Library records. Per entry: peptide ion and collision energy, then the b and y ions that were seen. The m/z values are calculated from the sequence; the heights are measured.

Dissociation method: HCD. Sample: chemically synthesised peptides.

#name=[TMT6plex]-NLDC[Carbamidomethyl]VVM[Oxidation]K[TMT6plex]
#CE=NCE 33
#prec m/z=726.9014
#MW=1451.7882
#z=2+
# M/Z	Abund	ion
344.213	45	b1
376.276	34	y1
457.297	29	b2
523.311	15	y2
555.298	3	y7^2+
572.324	100	b3
622.380	11	y3
721.448	4	y4
732.355	26	b4
831.423	33	b5
881.479	18	y5
930.492	35	b6
996.506	7	y6
1077.527	5	b7

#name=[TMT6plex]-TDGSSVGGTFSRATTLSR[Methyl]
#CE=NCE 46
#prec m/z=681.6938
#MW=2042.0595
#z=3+
# M/Z	Abund	ion
189.135	100	y1
276.167	11	y2
331.218	27	b1
389.251	7	y3
446.245	79	b2
453.262	5	y8^2+
490.298	10	y4
503.266	28	b3
590.298	58	b4
591.346	12	y5
662.383	26	y6
677.330	100	b5
691.349	5	b12^2+
727.392	9	y14^2+
776.399	18	b6
777.391	8	b14^2+
799.418	23	y16^2+
833.420	20	b7
890.442	15	b8
991.489	8	b9

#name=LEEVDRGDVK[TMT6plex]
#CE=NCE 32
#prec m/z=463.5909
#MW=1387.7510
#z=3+
# M/Z	Abund	ion
243.134	18	b2
372.177	2	b3
376.276	9	y1
402.250	15	y5^2+
459.764	10	y6^2+
475.344	11	y2
509.298	25	y7^2+
573.819	100	y8^2+
590.371	1	y3
638.341	68	y9^2+
647.393	7	y4

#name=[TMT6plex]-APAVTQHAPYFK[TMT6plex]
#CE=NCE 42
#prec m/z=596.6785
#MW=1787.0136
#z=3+
# M/Z	Abund	ion
301.207	50	b1
376.276	47	y1
392.234	3	y4^2+
398.260	4	b2
467.769	10	b7^2+
469.297	66	b3
503.288	2	b8^2+
523.344	60	y2
568.366	76	b4
669.413	50	b5
686.407	41	y3
783.460	100	y4
797.472	84	b6
854.497	15	y5
934.531	3	b7

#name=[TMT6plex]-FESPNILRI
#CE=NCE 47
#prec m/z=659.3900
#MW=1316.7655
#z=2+
# M/Z	Abund	ion
132.102	3	y1
288.203	28	y2
377.239	45	b1
401.287	15	y3
506.281	66	b2
514.371	4	y4
593.313	100	b3
593.843	1	b8^2+
690.366	3	b4
725.467	9	y6
804.409	83	b5
812.499	15	y7
917.493	9	b6
941.541	4	y8

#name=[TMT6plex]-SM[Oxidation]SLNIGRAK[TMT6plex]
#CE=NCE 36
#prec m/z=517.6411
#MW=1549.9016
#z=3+
# M/Z	Abund	ion
302.211	6	y3^2+
317.202	20	b1
330.721	12	y4^2+
376.276	56	y1
387.263	14	y5^2+
444.285	9	y6^2+
447.313	100	y2
464.238	6	b2
500.827	73	y7^2+
544.343	52	y8^2+
551.270	29	b3
552.805	9	b8^2+
588.324	2	b9^2+
617.861	5	y9^2+
664.354	15	b4
773.519	3	y5
778.397	32	b5
891.481	2	b6
948.502	3	b7
1000.646	2	y7

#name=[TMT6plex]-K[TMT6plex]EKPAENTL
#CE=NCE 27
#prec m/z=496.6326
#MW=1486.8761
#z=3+
# M/Z	Abund	ion
132.102	10	y1
233.150	14	y2
347.193	3	y3
422.786	100	b3^2+
471.313	3	b4^2+
506.831	29	b5^2+
571.353	57	b6^2+
628.374	70	b7^2+
644.325	12	y6
678.898	32	b8^2+

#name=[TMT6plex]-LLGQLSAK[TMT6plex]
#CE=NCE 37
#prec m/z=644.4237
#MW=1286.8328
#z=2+
# M/Z	Abund	ion
343.254	100	b1
376.276	40	y1
447.313	26	y2
456.338	47	b2
513.360	23	b3
534.345	56	y3
641.418	51	b4
647.429	37	y4
754.502	28	b5
775.488	13	y5
832.509	68	y6
841.534	22	b6
912.572	10	b7
945.593	62	y7

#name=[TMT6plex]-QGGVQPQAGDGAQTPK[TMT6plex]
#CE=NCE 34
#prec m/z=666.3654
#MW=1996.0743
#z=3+
# M/Z	Abund	ion
237.168	9	y2^2+
358.229	4	b1
376.276	14	y1
472.272	6	b3
473.328	77	y2
571.340	24	b4
574.376	19	y3
649.849	5	y11^2+
699.399	100	b5
702.435	16	y4
830.493	6	y6
924.510	11	b7
995.547	6	b8
1002.542	5	y8
1052.569	3	b9
1073.579	4	y9
1167.596	3	b10

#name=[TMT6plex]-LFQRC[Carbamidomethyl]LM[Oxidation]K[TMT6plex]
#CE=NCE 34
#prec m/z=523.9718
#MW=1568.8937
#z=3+
# M/Z	Abund	ion
343.254	2	b1
376.276	3	y1
387.745	3	b4^2+
467.760	1	b5^2+
490.323	2	b2
523.311	2	y2
524.302	100	b6^2+

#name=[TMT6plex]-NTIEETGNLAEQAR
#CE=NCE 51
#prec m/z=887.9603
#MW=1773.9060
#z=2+
# M/Z	Abund	ion
175.119	69	y1
246.156	14	y2
344.213	100	b1
374.215	15	y3
445.261	82	b2
503.257	3	y4
558.345	33	b3
574.294	4	y5
687.387	37	b4
816.430	16	b5
858.443	2	y8
917.478	3	b6
974.499	3	b7
1088.542	3	b8